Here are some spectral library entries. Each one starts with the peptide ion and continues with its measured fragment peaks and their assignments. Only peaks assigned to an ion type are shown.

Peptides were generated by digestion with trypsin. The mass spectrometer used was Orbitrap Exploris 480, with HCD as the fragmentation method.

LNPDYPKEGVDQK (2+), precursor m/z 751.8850
129.102	276	y1-H2O
147.112	261	y1
211.107	156	b2-NH3
228.134	436	b2
258.144	171	y2-NH3
275.171	262	y2
376.150	177	int(PDY)
532.267	142	y9²⁺
638.316	999	y11²⁺
657.318	243	y6-H2O
695.342	208	y12²⁺
743.373	373	prec-NH3²⁺
900.481	671	y8
1063.546	185	y9
1228.587	140	b11
1275.613	526	y11
Est. probability: 0.90